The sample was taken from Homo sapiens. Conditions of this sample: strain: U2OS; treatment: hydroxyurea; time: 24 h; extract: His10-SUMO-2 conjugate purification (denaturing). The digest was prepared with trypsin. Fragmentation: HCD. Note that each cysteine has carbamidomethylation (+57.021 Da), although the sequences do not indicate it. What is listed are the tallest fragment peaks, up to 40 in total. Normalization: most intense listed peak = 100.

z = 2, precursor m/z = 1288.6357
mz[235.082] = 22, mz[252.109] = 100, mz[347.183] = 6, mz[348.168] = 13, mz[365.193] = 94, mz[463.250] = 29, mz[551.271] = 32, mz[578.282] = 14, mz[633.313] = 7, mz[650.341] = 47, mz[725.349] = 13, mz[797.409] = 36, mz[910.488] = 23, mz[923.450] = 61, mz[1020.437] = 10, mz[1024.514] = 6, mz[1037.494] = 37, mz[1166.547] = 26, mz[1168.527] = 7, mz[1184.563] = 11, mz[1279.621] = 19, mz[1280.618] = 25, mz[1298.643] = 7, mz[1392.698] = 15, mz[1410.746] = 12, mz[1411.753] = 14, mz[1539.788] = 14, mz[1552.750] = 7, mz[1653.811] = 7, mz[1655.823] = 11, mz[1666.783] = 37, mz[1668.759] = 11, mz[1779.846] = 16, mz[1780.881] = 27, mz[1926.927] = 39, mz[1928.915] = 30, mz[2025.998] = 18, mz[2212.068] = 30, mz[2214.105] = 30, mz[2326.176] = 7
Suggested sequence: NHIWVFINCLIENPTFDSQTK - 99%
PTMs: only the fixed ones
Precursor mass error: +1.5 ppm
From protein: DNA topoisomerase 2-beta (TOP2B, Q02880)
Position in protein: 379-399
Ion assignments:
mz[235.082] = 22 (b2-NH3), mz[252.109] = 100 (b2), mz[347.183] = 6 (b3-H2O), mz[348.168] = 13 (b3-NH3), mz[365.193] = 94 (b3), mz[463.250] = 29 (y4), mz[551.271] = 32 (b4), mz[578.282] = 14 (y5), mz[633.313] = 7 (b5-NH3), mz[650.341] = 47 (b5), mz[725.349] = 13 (y6), mz[797.409] = 36 (b6), mz[910.488] = 23 (b7), mz[923.450] = 61 (y8), mz[1020.437] = 10 (?), mz[1024.514] = 6 (?), mz[1037.494] = 37 (y9), mz[1166.547] = 26 (y10), mz[1168.527] = 7 (?), mz[1184.563] = 11 (b9), mz[1279.621] = 19 (y11), mz[1280.618] = 25 (b10-NH3), mz[1298.643] = 7 (?), mz[1392.698] = 15 (y12), mz[1410.746] = 12 (b11), mz[1411.753] = 14 (b11 M+1), mz[1539.788] = 14 (b12), mz[1552.750] = 7 (y13), mz[1653.811] = 7 (b13), mz[1655.823] = 11 (?), mz[1666.783] = 37 (y14), mz[1668.759] = 11 (?), mz[1779.846] = 16 (y15), mz[1780.881] = 27 (?), mz[1926.927] = 39 (y16), mz[1928.915] = 30 (?), mz[2025.998] = 18 (y17), mz[2212.068] = 30 (y18), mz[2214.105] = 30 (?), mz[2326.176] = 7 (?)